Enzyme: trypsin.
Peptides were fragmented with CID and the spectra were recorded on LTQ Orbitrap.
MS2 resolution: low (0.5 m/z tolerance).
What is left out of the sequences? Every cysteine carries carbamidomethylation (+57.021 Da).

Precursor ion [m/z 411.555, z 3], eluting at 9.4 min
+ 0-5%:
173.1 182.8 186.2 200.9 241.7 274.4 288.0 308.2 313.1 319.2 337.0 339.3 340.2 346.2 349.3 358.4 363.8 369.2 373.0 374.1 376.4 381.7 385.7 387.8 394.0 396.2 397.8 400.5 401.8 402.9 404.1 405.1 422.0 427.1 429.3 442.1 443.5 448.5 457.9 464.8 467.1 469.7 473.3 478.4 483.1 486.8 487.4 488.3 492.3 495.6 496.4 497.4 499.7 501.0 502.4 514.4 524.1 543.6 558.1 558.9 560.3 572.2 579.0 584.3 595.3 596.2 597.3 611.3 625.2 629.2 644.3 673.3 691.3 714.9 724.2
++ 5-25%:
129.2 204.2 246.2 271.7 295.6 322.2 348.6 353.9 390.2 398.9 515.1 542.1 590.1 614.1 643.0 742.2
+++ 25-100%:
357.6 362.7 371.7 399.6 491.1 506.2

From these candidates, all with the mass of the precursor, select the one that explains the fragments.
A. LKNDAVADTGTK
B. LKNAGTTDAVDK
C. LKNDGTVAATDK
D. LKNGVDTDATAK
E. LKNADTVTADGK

(E)
Tally of matched b and y ions: 10 for A, 8 for B, 9 for C, 8 for D and 24 for E.

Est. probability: 0.99
Marked peaks: 491.1 (y5) | 371.7 (b7^2) | 362.7 (b7-H2O^2) | 506.2 (b10-H2O^2) | 643.0 (b6) | 390.2 (y4) | 246.2 (y5^2) | 515.1 (b10^2) | 742.2 (b7) | 204.2 (y2) | 542.1 (b5) | 590.1 (y6) | 295.6 (y6^2) | 492.3 (y5 M+1) | 691.3 (y7) | 346.2 (y7^2) | 560.3 (y11^2)